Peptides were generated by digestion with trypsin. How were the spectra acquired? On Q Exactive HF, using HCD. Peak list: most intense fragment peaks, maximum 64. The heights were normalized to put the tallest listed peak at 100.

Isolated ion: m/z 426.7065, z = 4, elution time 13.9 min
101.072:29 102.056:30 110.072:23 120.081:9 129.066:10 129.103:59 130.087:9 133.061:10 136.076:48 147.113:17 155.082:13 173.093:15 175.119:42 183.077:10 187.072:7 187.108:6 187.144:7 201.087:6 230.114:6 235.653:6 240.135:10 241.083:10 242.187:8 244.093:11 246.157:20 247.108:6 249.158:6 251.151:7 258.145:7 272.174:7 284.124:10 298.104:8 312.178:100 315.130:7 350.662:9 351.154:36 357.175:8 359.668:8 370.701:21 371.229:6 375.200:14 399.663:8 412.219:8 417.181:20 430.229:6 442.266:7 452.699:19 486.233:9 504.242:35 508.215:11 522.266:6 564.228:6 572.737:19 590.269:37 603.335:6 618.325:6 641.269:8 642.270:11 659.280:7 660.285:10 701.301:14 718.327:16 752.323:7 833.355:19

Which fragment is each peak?
175.119 y1, 312.178 y2, 590.269 y4, 718.327 y5, 359.668 y5++, 833.355 y6, 417.181 y6++, 452.699 y7++, 242.187 b2, 371.229 b3, 442.266 b4, 701.301 y5-NH3, 350.662 y5-H2O++, 351.154 y5-NH3++, 508.215 y8-H2O++, 572.737 y9-NH3++, 155.082 int AT-H2O, 173.093 int AT, 183.077 int EA-H2O, 187.072 int AD, 201.087 int EA, 230.114 int TQ, 240.135 int KE-H2O, 244.093 int DQ, 258.145 int KE, 315.130 int ADQ, 430.229 int KEAT, 101.072 imm(Q), 102.056 imm(E), 110.072 imm(H), 136.076 imm(Y)

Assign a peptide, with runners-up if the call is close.
LKEATQEADQYDHR
Estimated confidence: high

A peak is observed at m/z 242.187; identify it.
Peak m/z 242.187 -> b2: the first 2 residues (LK), charge 1+.

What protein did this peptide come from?
Tropomyosin-2-like (LOC116295717, A0A6P8I3W1, Actinia tenebrosa), residues 114 to 127.

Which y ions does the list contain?
y1, y2, y4, y5, y6 and y7.